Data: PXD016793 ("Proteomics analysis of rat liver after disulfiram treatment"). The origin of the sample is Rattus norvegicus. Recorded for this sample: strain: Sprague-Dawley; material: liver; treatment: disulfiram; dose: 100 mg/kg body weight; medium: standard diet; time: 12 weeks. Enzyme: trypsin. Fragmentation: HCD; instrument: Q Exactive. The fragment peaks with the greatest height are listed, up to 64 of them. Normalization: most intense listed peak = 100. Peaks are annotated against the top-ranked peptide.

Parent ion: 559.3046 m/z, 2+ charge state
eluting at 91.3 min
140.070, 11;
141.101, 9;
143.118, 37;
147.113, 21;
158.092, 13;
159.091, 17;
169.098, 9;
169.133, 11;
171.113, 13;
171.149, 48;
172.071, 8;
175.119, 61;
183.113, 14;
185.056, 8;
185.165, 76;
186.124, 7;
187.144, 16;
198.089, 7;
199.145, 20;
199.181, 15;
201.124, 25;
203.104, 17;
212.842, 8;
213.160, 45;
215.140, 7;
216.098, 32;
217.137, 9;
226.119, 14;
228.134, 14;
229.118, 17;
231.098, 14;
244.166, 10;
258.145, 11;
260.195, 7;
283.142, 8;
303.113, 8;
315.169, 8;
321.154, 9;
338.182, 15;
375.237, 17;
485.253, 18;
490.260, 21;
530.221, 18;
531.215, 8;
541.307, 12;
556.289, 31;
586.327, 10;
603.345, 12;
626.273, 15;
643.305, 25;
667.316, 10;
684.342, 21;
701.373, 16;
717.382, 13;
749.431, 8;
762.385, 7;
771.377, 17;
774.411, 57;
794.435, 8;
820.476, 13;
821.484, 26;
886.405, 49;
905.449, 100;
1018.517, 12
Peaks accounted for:
mz,ion
175.119,y1 +R
375.237,y3 +LS
490.260,y4 +D
603.345,y5 +I
717.382,y6 +N
774.411,y7 +G
905.449,y8 +M
1018.517,y9 +L
213.160,b2 +VL
158.092,y1-NH3
586.327,y5-NH3
185.165,a2
303.113,int. MGN
Top candidate: VLMGNIDLSR (high, 99%)
Mods: none
Chemical formula: C47H84N14O15S
Monoisotopic mass: 1116.5961 Da
Matched intensity: 36%
Cleavages seen: 8 of 9
Source protein: Xaa-Pro aminopeptidase 2 (Xpnpep2, Q99MA2)
Neutral mass: 1116.595 Da
Likely also present: DDKGNLFNSQAFYR [z=3] - y2 338.182, y3 485.253, b5 530.221, y4 556.289, b6 643.305, y5 684.342, y6 771.377